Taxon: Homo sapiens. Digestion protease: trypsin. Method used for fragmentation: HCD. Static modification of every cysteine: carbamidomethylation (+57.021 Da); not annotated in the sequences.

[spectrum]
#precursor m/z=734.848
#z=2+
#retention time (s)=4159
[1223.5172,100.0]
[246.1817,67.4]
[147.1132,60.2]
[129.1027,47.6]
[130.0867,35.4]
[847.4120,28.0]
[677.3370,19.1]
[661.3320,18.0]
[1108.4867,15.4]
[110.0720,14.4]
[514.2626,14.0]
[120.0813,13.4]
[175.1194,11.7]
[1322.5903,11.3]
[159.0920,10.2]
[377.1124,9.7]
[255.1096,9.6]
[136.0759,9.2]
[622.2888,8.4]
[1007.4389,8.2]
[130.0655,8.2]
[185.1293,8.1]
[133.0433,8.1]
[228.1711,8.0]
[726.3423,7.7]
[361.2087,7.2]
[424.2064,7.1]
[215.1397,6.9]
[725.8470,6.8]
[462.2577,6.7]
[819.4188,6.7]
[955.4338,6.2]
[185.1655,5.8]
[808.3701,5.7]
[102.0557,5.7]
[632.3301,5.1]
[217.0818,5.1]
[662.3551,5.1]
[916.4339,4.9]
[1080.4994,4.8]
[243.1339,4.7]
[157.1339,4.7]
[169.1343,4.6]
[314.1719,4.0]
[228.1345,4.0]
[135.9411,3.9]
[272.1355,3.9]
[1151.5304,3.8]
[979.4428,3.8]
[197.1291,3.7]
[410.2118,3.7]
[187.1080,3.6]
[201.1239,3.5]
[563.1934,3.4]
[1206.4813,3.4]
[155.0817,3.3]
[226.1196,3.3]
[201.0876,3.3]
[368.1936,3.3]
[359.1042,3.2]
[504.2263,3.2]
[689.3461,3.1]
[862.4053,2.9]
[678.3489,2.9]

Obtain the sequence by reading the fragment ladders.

The precursor ion (m/z 734.848, charge 2+) has a neutral mass of 1467.681 Da.

The y series goes from the C-terminus, and its starting value is water plus a proton (19.018):
y1 147.1132: +128.0954 = K
y2 246.1817: +99.0685 = V
y3 361.2087: +115.0270 = D
y4 462.2577: +101.0490 = T
y5 622.2888: +160.0311 = C(+57.02)
y6 808.3701: +186.0813 = W
y7 955.4338: +147.0637 = F
Difference between MH+ and the last y ion: 513.25 = an unresolved gap

b series, N-terminal end first, starting from the mass of a proton (1.007):
b2 272.1355: +271.1282 = a gap that could be D + R
b4 514.2626: +242.1271 = a gap that could be E + L/I, or K + N
b5 661.3320: +147.0694 = F
b6 847.4120: +186.0800 = W
b7 1007.4389: +160.0269 = C(+57.02)
b8 1108.4867: +101.0478 = T
b9 1223.5172: +115.0305 = D
b10 1322.5903: +99.0731 = V
MH+ minus water minus the last b ion: 128.09 = K

These steps get as far as {271.1282}{242.1271}FWCTDVK, leaving the gaps open.

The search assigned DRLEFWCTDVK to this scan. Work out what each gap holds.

The gap of 271.1282 is DR, calculated 271.128.
The gap of 242.1271 is LE, calculated 242.127.
The peptide's calculated mass is 1467.682 Da.

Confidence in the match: confident, 99%
Annotated peaks: b9 = 1223.5172 | y2 = 246.1817 | y1 = 147.1132 | y1-18 = 129.1027 | y1-17 = 130.0867 | b6 = 847.4120 | y10^2 = 677.3370 | b5 = 661.3320 | b8 = 1108.4867 | b4 = 514.2626 | F immonium = 120.0813 | b10 = 1322.5903 | W immonium = 159.0920 | CTD internal = 377.1124 | b2-17 = 255.1096 | y5 = 622.2888 | b7 = 1007.4389 | C(cam) immonium = 133.0433 | y2-18 = 228.1711 | parent-17^2 = 726.3423 | y3 = 361.2087 | b6^2 = 424.2064 | LE-28 internal = 215.1397 | parent-18^2 = 725.8470 | y4 = 462.2577 | a6 = 819.4188 | y7 = 955.4338 | y6 = 808.3701 | E immonium = 102.0557 | TD internal = 217.0818 | a8 = 1080.4994 | LE internal = 243.1339 | b2 = 272.1355 | a7 = 979.4428 | WCTD internal = 563.1934 | b9-17 = 1206.4813 | b3-17 = 368.1936 | CTD-18 internal = 359.1042 | b7^2 = 504.2263